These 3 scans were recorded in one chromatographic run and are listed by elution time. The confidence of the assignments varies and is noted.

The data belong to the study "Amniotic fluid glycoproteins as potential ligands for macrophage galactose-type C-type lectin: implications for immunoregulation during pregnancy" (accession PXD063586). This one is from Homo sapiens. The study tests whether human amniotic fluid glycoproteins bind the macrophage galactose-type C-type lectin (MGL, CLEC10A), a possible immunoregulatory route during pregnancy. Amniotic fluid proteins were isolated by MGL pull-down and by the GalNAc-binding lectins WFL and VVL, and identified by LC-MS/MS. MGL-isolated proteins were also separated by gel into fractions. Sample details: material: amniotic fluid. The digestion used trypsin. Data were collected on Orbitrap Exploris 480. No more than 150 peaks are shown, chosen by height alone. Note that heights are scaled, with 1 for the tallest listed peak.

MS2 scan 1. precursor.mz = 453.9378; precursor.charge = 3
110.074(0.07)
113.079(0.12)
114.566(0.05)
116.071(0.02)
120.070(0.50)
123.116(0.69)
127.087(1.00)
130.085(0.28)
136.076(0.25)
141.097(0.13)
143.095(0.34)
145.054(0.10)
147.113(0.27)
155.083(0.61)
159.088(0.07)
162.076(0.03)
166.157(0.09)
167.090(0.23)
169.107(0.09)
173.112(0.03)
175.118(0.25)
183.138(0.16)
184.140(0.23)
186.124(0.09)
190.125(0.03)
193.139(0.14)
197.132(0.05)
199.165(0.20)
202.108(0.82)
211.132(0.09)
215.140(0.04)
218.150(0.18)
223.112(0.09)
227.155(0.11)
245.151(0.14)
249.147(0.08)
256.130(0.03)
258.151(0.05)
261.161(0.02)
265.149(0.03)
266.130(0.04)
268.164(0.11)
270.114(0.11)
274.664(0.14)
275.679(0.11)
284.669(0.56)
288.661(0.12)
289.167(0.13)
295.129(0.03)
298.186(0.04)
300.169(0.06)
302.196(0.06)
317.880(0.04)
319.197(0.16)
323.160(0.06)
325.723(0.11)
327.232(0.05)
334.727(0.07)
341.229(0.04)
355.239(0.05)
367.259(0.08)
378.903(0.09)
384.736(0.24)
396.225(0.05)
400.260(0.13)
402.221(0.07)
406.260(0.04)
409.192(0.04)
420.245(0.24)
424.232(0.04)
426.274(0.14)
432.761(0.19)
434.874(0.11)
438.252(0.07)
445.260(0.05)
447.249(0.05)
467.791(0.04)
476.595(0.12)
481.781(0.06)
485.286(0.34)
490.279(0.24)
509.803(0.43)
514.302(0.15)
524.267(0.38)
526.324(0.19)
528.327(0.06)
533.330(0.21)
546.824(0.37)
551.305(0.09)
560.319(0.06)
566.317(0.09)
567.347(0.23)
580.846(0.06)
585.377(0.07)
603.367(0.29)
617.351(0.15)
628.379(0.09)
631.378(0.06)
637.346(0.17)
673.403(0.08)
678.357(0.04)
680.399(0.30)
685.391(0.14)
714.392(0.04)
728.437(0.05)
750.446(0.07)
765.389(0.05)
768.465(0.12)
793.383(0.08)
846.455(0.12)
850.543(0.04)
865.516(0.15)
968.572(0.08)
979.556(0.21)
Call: GPLLNK[+57.0215]FLTTAK (0.75) / anything else (0.25)
Fragment ions: 127.09 is a2, 155.08 is b2, 546.82 is y9++, 680.40 is precursor++, 603.37 is y10++, 130.09 is y1-NH3, 147.11 is y1, 490.28 is y8++, 420.25 is y4, 533.33 is y5, 979.56 is y8, 218.15 is y2, 319.20 is y3, 865.52 is y7, 268.16 is b3, 560.32 is internal LNK[+57.0215]F

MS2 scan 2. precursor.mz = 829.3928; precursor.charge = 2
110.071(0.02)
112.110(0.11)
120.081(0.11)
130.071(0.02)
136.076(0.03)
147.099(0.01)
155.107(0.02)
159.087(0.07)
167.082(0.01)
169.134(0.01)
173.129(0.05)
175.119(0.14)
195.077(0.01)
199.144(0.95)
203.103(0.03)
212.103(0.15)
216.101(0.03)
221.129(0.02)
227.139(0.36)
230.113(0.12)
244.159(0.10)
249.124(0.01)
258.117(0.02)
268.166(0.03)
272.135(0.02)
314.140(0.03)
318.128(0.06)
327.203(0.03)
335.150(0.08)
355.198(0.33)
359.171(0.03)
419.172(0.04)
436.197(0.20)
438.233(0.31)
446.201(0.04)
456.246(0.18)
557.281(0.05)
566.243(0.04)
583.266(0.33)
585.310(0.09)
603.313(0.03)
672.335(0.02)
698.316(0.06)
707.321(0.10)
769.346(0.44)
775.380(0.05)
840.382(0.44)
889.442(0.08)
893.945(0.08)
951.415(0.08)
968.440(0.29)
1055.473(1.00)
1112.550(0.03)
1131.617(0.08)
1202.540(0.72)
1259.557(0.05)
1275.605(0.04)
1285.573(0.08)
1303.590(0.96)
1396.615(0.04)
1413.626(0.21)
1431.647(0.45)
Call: [+26.0157]-SLQTFSQAWFTC[+57.0215]R (0.75) / anything else (0.25)
Fragment ions: 1055.47 is y8, 1303.59 is y10, 199.14 is a2, 1202.54 is y9, 1431.65 is y11, 769.35 is y5, 840.38 is y6, 227.14 is b2, 583.27 is y4, 355.20 is b3, 438.23 is b4-H2O, 968.44 is y7, 1413.63 is y11-H2O, 436.20 is y3, 456.25 is b4, 212.10 is internal QT-H2O, 175.12 is y1, 230.11 is internal QT, 120.08 is imm. F, 707.32 is y11-H2O++, 335.15 is y2, 951.42 is y7-NH3, 889.44 is b8, 1285.57 is y10-H2O, 566.24 is y4-NH3, 419.17 is y3-NH3, 603.31 is b5, 327.20 is a3, 672.34 is b6-H2O, 221.13 is internal TF-CO, 249.12 is internal TF

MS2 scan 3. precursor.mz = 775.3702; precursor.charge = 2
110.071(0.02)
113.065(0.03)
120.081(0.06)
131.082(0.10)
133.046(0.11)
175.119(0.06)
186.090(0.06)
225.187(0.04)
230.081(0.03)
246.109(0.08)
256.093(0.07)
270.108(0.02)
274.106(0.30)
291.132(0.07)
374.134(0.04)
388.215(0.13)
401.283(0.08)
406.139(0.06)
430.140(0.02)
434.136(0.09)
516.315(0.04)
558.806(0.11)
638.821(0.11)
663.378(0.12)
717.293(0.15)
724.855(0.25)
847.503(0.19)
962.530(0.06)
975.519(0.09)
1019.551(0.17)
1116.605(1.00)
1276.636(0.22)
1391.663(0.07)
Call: [+57.0215]-TDC[+57.0215]PGDALFDLLR (0.65) / TD[+57.0215]C[+57.0215]PGDALFDLLR (0.05) / anything else (0.30)
Fragment ions (first sequence): 1116.61 is y10, 274.11 is b2, 1276.64 is y11, 847.50 is y7, 1019.55 is y9, 663.38 is y5, 558.81 is y10++, 638.82 is y11++, 131.08 is a1, 434.14 is b3, 401.28 is y3, 246.11 is a2, 1391.66 is y12, 256.09 is b2-H2O, 962.53 is y8, 120.08 is imm. F, 406.14 is a3, 175.12 is y1, 516.32 is y4, 430.14 is internal DC[+57.0215]PG, 270.11 is internal PGD